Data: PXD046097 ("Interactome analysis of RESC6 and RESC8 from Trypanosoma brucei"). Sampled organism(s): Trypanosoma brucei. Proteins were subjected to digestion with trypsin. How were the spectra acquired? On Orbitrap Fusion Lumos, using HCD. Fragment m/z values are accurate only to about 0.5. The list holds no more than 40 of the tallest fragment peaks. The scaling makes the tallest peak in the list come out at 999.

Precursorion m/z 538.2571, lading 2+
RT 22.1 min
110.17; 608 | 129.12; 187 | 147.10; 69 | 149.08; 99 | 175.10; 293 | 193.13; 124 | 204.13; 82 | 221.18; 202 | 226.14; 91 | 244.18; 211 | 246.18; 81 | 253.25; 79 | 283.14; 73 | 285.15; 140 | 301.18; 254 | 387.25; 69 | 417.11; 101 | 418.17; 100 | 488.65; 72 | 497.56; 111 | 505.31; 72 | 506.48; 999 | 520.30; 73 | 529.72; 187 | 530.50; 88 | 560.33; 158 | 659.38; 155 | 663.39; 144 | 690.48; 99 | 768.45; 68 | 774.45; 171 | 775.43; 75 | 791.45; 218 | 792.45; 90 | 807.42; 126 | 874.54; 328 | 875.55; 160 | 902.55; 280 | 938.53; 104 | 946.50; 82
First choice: HM[Oxidation]QGTGFGPK
Probability: 0.99
Other contenders: nothing close
Formula: C46H70N14O14S; Cleavages seen: 7 of 9; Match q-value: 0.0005; Source protein: NADH dehydrogenase [ubiquinone] 1 alpha subcomplex assembly factor 3 (Tb11.01.1500, Q383V4); Protein positions: 423-432; Species: Trypanosoma brucei; Stretches of unproven order: G4-T5, G6-F7
Peak assignments:
147.10: y1
244.18: y2
301.18: y3
505.31: y5
253.25: y5++
663.39: y7
791.45: y8
938.53: y9
285.15: b2
129.12: y1-H2O
226.14: y2-H2O
283.14: y3-H2O
774.45: y8-NH3
387.25: y8-H2O++
792.45: y8 isotope